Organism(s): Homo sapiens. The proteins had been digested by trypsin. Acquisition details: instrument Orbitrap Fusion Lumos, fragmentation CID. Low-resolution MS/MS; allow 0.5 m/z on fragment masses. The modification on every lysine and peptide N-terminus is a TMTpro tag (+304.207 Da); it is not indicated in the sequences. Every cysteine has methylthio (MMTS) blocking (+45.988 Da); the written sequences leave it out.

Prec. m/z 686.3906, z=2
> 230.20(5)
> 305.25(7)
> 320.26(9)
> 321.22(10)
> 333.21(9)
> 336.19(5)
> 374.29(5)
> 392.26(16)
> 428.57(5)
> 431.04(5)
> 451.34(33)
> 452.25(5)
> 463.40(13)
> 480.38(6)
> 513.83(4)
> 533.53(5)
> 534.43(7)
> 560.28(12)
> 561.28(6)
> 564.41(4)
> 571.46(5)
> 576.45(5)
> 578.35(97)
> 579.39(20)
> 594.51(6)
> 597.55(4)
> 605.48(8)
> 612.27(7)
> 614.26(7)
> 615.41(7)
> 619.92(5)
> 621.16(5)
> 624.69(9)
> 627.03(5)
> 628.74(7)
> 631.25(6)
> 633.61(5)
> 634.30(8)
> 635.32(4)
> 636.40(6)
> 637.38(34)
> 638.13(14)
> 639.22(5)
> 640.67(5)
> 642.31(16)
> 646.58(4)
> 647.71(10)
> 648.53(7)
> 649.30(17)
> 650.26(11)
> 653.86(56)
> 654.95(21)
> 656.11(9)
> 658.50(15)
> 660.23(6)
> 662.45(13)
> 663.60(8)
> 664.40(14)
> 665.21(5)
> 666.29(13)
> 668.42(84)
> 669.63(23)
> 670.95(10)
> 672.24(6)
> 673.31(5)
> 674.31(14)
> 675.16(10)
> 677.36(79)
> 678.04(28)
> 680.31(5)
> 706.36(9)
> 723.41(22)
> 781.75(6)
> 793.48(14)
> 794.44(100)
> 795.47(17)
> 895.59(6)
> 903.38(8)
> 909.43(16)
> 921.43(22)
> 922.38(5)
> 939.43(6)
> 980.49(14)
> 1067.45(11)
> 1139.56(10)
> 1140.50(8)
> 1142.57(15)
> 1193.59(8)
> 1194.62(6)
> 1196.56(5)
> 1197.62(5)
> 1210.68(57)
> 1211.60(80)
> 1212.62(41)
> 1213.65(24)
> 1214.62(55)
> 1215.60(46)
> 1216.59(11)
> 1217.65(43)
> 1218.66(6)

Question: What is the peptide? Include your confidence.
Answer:
- SADAGSQK (99%)

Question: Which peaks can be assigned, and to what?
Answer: 451.34 -> y1 | 579.39 -> y2 | 666.29 -> y3 | 723.41 -> y4 | 794.44 -> y5 | 909.43 -> y6 | 980.49 -> y7 | 392.26 -> b1 | 463.40 -> b2 | 578.35 -> b3 | 649.30 -> b4 | 706.36 -> b5 | 793.48 -> b6 | 921.43 -> b7 | 560.28 -> b3-H2O | 631.25 -> b4-H2O | 903.38 -> b7-H2O | 677.36 -> prec-H2O++ | 452.25 -> y1 isotope | 561.28 -> b3-H2O isotope | 795.47 -> y5 isotope | 922.38 -> b7 isotope

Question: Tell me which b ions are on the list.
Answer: b1, b2, b3, b4, b5, b6 and b7.